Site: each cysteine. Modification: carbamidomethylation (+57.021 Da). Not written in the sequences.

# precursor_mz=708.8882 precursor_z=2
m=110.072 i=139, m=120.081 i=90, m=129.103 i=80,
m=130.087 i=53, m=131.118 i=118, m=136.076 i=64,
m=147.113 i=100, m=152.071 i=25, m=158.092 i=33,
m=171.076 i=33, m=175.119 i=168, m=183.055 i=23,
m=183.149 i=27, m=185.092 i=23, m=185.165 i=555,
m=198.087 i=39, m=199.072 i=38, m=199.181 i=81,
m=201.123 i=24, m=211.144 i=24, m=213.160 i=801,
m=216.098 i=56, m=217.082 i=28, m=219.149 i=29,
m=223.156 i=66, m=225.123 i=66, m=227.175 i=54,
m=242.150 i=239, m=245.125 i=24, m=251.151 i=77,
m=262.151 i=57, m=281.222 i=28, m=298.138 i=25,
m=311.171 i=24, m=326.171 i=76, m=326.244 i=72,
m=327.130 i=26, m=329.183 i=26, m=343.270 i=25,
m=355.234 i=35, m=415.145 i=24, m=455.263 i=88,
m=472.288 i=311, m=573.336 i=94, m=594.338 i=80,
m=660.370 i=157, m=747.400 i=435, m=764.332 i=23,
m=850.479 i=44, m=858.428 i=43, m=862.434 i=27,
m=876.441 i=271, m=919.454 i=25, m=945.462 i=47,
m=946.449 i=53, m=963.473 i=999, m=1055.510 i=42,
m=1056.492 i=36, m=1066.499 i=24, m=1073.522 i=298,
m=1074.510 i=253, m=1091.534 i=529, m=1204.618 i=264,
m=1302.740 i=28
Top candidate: VLIQSESSTPLSR
Reliability: 0.99
Not ruled out: none close
Molecular formula: C60H105N17O22
Calculated monoisotopic mass: 1415.7620 Da
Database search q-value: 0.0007
Residues the ladder does not order: V1-L2, P10-L11
Ions assigned: 175.119 = y1+ +R; 262.151 = y2+ +S; 472.288 = y4+ +PL; 573.336 = y5+ +T; 660.370 = y6+ +S; 747.400 = y7+ +S; 876.441 = y8+ +E; 963.473 = y9+ +S; 1091.534 = y10+ +Q; 1204.618 = y11+ +I; 213.160 = b2+ +VL; 326.244 = b3+ +I; 158.092 = y1-NH3+; 245.125 = y2-NH3+; 455.263 = y4-NH3+; 858.428 = y8-H2O+; 945.462 = y9-H2O+; 946.449 = y9-NH3+; 1073.522 = y10-H2O+; 1074.510 = y10-NH3+; 185.165 = a2+; 183.149 = PL-CO internal; 198.087 = QS-H2O internal; 199.072 = SE-H2O internal; 199.181 = LI-CO internal; 201.123 = LS internal; 211.144 = PL internal; 216.098 = QS internal; 217.082 = SE internal; 227.175 = LI internal; 242.150 = IQ internal; 311.171 = IQS-H2O internal; 329.183 = IQS internal; 355.234 = LIQ internal

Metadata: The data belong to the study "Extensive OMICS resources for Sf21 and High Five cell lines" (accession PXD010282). The study covers Spodoptera frugiperda and Trichoplusia ni. Conditions of this sample: strain: Sf21; material: cells; extract: tryptic peptides, high pH reversed-phase prefractionated; method: MaxQuant Andromeda peak list, HCD FTMS. Digested with trypsin. Where isotope peaks gave a fragment's charge, it was converted to its singly charged m/z.